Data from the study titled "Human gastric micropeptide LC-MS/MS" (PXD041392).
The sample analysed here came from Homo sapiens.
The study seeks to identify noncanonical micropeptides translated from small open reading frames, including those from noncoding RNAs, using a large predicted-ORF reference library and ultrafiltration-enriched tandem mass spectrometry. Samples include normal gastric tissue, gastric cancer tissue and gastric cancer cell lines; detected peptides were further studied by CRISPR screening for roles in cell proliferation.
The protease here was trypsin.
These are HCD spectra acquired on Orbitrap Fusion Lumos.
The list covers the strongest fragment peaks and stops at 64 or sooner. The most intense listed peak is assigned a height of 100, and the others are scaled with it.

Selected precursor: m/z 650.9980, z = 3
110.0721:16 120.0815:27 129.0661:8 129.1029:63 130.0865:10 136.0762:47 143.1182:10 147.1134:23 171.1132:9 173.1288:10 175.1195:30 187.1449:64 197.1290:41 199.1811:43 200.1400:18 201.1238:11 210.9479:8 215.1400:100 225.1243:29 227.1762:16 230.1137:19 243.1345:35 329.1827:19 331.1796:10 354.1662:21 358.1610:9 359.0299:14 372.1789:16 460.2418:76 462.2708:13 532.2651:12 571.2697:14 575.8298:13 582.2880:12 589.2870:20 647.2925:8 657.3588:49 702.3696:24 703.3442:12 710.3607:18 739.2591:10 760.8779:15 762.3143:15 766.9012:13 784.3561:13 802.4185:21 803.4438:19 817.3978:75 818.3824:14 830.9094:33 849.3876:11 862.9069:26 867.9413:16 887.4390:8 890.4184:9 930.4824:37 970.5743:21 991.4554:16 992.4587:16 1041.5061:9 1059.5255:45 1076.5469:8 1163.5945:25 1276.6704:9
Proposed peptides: {"ILGM[Oxidation]DELSEEDKLTVSR": "90%"}
Precursor error: +5.4 ppm | Intensity explained: 17% | Cleavages seen: 6 of 16 | Protein match: ATP synthase F(1) complex subunit beta, mitochondrial (ATP5F1B, P06576) | Measured neutral mass: 1949.972 Da | Peptide ends: one end was not made by the enzyme | Residues the ladder does not order: G3-M4, D5-E6, S8-L13, T14-S16
Peak labels: y(9)-NH3 at 1059.5255 | a(2) at 199.1811 | y(15)-CH4SO 2+ at 830.9094 | y(1) at 175.1195 | y(15) 2+ at 862.9069 | y(10) at 1163.5945 | b(2) at 227.1762 | y(13) 2+ at 760.8779 | y(4) at 462.2708 | y(11) at 1276.6704